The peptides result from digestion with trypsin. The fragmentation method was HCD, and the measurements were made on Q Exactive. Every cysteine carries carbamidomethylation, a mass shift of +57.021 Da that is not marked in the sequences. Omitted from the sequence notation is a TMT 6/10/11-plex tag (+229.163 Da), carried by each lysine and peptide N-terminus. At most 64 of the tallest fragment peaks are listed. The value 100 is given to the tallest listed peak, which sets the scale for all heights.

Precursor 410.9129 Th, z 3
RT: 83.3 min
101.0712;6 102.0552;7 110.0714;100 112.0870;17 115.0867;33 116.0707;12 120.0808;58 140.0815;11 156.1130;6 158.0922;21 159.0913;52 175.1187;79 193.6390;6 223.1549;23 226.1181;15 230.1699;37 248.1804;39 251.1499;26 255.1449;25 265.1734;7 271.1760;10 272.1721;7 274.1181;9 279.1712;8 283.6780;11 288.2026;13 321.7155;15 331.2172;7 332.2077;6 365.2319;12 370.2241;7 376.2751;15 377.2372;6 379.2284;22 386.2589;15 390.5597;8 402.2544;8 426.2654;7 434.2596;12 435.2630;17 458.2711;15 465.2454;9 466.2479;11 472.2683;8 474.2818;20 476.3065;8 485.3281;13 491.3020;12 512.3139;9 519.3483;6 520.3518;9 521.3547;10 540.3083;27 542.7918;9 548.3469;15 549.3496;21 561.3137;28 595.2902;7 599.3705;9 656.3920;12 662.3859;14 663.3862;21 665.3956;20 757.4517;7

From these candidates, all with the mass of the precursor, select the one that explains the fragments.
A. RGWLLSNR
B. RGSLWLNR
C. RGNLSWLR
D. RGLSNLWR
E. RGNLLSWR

C - RGNLSWLR.

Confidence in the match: firm, 99%
Matched peaks: {"175.12": "y1", "288.20": "y2", "474.28": "y3", "561.31": "y4", "193.64": "b1++", "279.17": "b3++", "757.45": "b5", "379.23": "b5++", "472.27": "b6++", "158.09": "y1-NH3", "271.18": "y2-NH3", "656.39": "y5-H2O", "426.27": "b2-NH3", "540.31": "b3-NH3", "370.22": "b5-H2O++", "112.09": "immonium R-NH3", "159.09": "immonium W", "230.17": "cleaved tag"}